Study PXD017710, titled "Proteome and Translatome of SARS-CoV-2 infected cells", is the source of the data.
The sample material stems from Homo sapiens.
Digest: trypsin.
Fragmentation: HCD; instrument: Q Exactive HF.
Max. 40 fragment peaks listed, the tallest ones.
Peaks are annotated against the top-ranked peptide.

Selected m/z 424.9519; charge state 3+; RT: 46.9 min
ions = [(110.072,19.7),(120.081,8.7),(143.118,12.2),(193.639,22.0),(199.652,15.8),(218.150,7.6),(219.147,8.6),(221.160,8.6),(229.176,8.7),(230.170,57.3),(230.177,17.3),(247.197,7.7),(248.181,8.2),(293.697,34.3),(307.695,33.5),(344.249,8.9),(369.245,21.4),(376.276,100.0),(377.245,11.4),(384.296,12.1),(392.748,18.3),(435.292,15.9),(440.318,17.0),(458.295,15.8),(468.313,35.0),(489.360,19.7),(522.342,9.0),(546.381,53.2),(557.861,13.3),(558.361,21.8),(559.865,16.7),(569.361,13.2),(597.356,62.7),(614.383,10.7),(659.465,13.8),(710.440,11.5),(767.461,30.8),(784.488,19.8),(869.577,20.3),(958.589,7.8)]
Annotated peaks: y1+ +K[TMT6plex] at 376.28, y2+ +I at 489.36, y3+ +G at 546.38, y4+ +L at 659.47, b1++ +[TMT6plex]-R at 193.64, b3+ +VE at 614.38, b3++ at 307.70, b5+ +LG at 784.49, b5++ at 392.75, b2-NH3+ at 468.31, b3-NH3+ at 597.36, b4-NH3+ at 710.44, b5-NH3+ at 767.46, cleaved tag at 230.17
Match: [TMT6plex]-RVELGIK[TMT6plex]
Conf.: very strong
Mods: a TMT 6/10/11-plex tag on the N-terminus and a TMT 6/10/11-plex tag on K7; Formula: C52[13C]8H107N13[15N]2O14; Calculated monoisotopic mass: 1271.8331 Da; Explained intensity: 57%; Protein: Synergin gamma (SYNRG, Q9UMZ2); Protein positions: 1183-1189; Taxon: Homo sapiens; Precursor neutral mass: 1271.834 Da; Stretches of unproven order: V2-E3